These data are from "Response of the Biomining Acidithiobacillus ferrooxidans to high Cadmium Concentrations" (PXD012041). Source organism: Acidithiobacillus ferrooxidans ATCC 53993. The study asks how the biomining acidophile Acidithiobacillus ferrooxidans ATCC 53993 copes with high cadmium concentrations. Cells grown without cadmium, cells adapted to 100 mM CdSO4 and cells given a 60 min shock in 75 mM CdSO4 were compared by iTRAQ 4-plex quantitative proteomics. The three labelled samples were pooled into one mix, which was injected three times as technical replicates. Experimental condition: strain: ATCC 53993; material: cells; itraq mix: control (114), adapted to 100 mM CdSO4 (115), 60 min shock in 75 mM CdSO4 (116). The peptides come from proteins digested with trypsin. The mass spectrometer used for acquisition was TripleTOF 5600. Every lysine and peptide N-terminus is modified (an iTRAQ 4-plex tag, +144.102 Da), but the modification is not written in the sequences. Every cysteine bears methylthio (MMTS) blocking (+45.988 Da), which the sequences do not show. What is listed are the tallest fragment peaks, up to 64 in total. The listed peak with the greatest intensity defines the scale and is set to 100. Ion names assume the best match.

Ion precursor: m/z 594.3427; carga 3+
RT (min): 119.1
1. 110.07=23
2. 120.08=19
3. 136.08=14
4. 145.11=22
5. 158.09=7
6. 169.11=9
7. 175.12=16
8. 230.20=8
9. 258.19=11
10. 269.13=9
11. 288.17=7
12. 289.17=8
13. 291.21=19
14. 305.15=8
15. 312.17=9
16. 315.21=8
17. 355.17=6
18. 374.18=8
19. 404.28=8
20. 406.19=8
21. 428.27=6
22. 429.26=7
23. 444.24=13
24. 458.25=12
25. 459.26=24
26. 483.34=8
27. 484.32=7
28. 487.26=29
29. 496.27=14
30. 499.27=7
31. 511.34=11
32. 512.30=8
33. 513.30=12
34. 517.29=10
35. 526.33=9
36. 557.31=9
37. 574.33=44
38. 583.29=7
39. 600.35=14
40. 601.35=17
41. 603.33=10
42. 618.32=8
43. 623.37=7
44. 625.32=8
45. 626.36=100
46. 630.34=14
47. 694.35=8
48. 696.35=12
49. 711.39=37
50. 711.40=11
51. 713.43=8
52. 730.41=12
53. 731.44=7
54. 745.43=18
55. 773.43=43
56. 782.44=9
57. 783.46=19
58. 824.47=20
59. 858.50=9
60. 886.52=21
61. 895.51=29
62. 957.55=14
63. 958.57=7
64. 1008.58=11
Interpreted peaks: 110.07 -> H immonium; 120.08 -> F immonium; 145.11 -> tag ion; 158.09 -> y1-NH3; 175.12 -> y1; 230.20 -> a1; 258.19 -> b1; 315.21 -> b2; 511.34 -> b4; 557.31 -> y5-NH3; 574.33 -> y5; 626.36 -> b5; 694.35 -> y6-NH3; 711.39 -> y6; 745.43 -> a6; 773.43 -> b6; 824.47 -> y7; 886.52 -> b7; 895.51 -> y8; 957.55 -> b8; 1008.58 -> y9
Best hit: LGPVDFIALHGQTIR, probability 99%
Mods: only the fixed ones
Molecular formula: C79[13C]3H133N22[15N]O21
Error: -3.1 ppm
Intensity explained: 51%
Protein match: Anhydro-N-acetylmuramic acid kinase (anmK, B7J3S7)
Protein's organism: Acidithiobacillus ferrooxidans
Neutral mass: 1780.006 Da
Stretches of unproven order: P3-V4, G11-I14